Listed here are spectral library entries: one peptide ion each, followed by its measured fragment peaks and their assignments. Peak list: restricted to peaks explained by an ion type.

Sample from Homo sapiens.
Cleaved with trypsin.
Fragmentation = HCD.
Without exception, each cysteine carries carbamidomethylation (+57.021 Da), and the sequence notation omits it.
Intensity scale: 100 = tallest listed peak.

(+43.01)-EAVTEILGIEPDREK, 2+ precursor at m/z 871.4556
[129.102, 4%] <y1-H2O>
[145.061, 7%] <a1>
[173.056, 38%] <b1>
[201.124, 6%] <internal VT>
[231.098, 11%] <internal TE>
[244.093, 100%] <b2>
[315.167, 16%] <a3>
[343.162, 58%] <b3>
[344.183, 8%] <internal TEI>
[401.203, 10%] <internal AVTE>
[426.199, 47%] <b4-H2O>
[432.257, 20%] <y3>
[444.209, 20%] <b4>
[555.242, 58%] <b5-H2O>
[573.251, 14%] <b5>
[627.309, 5%] <y5-NH3>
[644.337, 44%] <y5>
[686.336, 11%] <b6>
[755.370, 6%] <y6-H2O>
[773.381, 22%] <y6>
[886.466, 11%] <y7>
[925.477, 4%] <y8-H2O>
[926.463, 4%] <y8-NH3>
[943.485, 96%] <y8>
[1039.545, 5%] <y9-NH3>
[1056.571, 71%] <y9>
[1169.652, 25%] <y10>
[1298.703, 16%] <y11>
[1399.744, 34%] <y12>
How sure: 0.99

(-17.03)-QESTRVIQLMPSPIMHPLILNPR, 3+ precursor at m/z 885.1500
[110.072, 19%] <imm H>
[175.120, 4%] <y1>
[183.150, 11%] <internal PI-CO>
[185.093, 4%] <internal PS>
[211.145, 6%] <internal PI>
[269.106, 4%] <internal MH>
[395.233, 3%] <internal PSPI>
[411.767, 4%] <y7++>
[499.298, 5%] <y4>
[519.784, 12%] <b9++>
[612.385, 10%] <y5>
[650.884, 19%] <y11++>
[684.337, 4%] <b6>
[725.471, 4%] <y6>
[742.923, 12%] <y13++>
[822.522, 100%] <y7>
[925.474, 19%] <b8>
[959.581, 30%] <y8>
[1038.563, 32%] <b9>
[1090.625, 16%] <y9>
[1141.607, 12%] <a10>
[1169.605, 42%] <b10>
[1300.753, 6%] <y11>
[1353.682, 6%] <b12>
[1484.845, 17%] <y13>
[1563.822, 4%] <b14>
[1666.861, 6%] <a15>
[1694.878, 11%] <b15>
How sure: 0.99